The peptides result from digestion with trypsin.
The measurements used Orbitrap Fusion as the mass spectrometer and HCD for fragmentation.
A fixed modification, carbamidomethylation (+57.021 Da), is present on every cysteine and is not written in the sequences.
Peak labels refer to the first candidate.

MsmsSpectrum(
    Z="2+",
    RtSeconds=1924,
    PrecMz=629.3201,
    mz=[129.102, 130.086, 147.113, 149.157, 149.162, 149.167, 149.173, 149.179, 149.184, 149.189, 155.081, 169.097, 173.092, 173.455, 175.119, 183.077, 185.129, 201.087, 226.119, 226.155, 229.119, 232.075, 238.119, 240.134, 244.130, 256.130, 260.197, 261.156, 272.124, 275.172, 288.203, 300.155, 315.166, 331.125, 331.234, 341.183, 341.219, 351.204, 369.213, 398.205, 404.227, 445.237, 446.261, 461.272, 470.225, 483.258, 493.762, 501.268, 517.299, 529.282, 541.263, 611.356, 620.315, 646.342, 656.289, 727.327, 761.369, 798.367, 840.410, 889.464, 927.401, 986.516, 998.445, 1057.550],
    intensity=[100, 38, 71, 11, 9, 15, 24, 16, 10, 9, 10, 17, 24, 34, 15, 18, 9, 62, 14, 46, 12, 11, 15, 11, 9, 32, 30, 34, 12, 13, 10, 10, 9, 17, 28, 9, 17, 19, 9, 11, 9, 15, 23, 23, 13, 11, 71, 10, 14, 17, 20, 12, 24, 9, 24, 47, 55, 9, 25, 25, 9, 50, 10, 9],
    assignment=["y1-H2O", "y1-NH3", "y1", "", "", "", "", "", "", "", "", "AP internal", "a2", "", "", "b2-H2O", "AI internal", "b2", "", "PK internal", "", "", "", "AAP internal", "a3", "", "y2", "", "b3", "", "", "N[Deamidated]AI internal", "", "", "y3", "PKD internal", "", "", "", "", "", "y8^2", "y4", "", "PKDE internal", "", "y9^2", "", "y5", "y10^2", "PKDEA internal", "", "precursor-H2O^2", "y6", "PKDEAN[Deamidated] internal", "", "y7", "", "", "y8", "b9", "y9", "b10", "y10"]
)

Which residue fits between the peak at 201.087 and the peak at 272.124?
A difference of 71.037 is observed; it matches alanine (A), residue mass 71.037.

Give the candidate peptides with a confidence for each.
EAAPKDEAN[Deamidated]AIK, confident, 99%

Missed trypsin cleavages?
Cleavage was missed after K5, for a total of 1.

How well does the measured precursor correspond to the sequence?
Compared with the calculated m/z (629.3197), the error amounts to +0.6 ppm.